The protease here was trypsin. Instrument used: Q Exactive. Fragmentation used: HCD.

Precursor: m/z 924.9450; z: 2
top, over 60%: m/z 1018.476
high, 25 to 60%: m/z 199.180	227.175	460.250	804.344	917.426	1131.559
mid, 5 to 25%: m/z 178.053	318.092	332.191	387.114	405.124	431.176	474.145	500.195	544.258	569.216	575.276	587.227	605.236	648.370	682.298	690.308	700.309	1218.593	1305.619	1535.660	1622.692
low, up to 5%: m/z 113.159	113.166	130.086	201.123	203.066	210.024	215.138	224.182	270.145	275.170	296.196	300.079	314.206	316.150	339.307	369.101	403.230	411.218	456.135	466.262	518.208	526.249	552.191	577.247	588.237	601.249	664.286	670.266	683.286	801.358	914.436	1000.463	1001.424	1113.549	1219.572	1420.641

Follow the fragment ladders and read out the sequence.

Precursor m/z = 924.9450, charge = 2+, neutral mass = 1847.875 Da.

y ladder as read from the C-terminus, with water plus a proton (19.018) as the base:
y ion 275.170: +256.152 = a gap that may be K + Q (this step gives no order)
y ion 332.191: +57.021 = G
y ion 403.230: +71.039 = A
y ion 460.250: +57.020 = G
y ion 575.276: +115.026 = D
y ion 690.308: +115.032 = D
y ion 804.344: +114.036 = N
y ion 917.426: +113.082 = L/I
y ion 1018.476: +101.050 = T
y ion 1131.559: +113.083 = L/I
y ion 1218.593: +87.034 = S
y ion 1305.619: +87.026 = S
y ion 1420.641: +115.022 = D
MH+ - last y ion: 428.24 = a gap of unknown composition

b-ion ladder, read starting at the N-terminus, from a single proton (1.007):
b2 227.175: +226.168 = perhaps L/I + L/I
b3 314.206: +87.031 = S
b5 544.258: +230.052 = perhaps D + D

Joining the ladders at b 314.206 and y 1420.641: 115.04 = D

These singly charged ions give only part of the sequence: {226.168}SDDSSLTLNDDGAG{256.152}. Mass does not tell L from I, so L stands for either.

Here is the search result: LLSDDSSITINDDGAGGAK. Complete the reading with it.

Gap 226.168 -> LL (226.168)
Gap 256.152 -> GAK (256.154)
The whole peptide comes to 1847.875 Da, against 1847.875 measured.

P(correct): 0.99
Assignments: 130.086 -> y1-NH3; 199.180 -> a2; 201.123 -> y2-NH3; 203.066 -> int SD; 215.138 -> int IT; 227.175 -> b2; 275.170 -> y3; 296.196 -> b3-H2O; 300.079 -> int SDD-H2O; 314.206 -> b3; 316.150 -> int LSD; 318.092 -> int SDD; 332.191 -> y4; 403.230 -> y5; 405.124 -> int SDDS; 411.218 -> b4-H2O; 431.176 -> int LSDD; 460.250 -> y6; 526.249 -> b5-H2O; 544.258 -> b5; 575.276 -> y7; 690.308 -> y8; 700.309 -> b7-H2O; 804.344 -> y9; 914.436 -> b9-H2O; 917.426 -> y10; 1000.463 -> y11-H2O; 1018.476 -> y11; 1113.549 -> y12-H2O; 1131.559 -> y12; 1218.593 -> y13; 1305.619 -> y14; 1420.641 -> y15